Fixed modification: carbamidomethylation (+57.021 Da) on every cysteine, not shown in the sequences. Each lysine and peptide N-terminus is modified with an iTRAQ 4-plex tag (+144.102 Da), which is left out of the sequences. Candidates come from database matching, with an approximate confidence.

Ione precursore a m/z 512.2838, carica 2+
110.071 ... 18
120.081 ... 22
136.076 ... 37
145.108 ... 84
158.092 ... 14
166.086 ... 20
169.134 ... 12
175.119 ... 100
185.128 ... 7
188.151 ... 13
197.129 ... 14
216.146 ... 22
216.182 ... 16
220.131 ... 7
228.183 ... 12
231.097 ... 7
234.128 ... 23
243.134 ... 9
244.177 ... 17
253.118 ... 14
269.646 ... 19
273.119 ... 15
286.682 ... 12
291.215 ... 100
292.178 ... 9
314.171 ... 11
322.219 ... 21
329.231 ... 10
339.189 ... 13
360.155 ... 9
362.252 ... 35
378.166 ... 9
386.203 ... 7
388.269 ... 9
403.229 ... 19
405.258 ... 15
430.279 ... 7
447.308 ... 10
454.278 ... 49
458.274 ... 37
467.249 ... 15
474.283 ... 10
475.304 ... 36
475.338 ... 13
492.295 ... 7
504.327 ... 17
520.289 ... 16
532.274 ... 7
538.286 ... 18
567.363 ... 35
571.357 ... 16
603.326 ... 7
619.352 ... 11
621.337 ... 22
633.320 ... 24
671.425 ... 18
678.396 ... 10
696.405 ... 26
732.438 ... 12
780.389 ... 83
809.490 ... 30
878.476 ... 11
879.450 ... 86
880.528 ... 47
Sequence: VFTEIDR
Est. probability: 99%
Mods: only the fixed ones
Monoisotopic mass: 1022.5518 Da
Share of listed intensity explained: 32%
Bonds covered: 5 of 6
Source protein: Conserved oligomeric Golgi complex subunit 7 (Cog7, Q3UM29)
Residues: 210-216
Organism: Mus musculus
Measured neutral mass: 1022.553 Da
Order not shown by the fragments: I5-D6
Explained peaks: 175.119 is y1, 403.229 is y3, 532.274 is y4, 633.320 is y5, 780.389 is y6, 244.177 is b1, 492.295 is b3, 621.337 is b4, 158.092 is y1-NH3, 273.119 is y2-NH3, 386.203 is y3-NH3, 474.283 is b3-H2O, 603.326 is b4-H2O, 216.182 is a1, 360.155 is int. FTE-H2O, 378.166 is int. FTE, 120.081 is Imm-F, 145.108 is intact tag

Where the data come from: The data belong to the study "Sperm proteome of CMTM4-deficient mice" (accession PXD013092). The sample material stems from Mus musculus. Conditions of this sample: material: sperm; itraq mix: Cmtm4 knockout and wild type. Proteins were digested with trypsin. Source instrument: Q Exactive.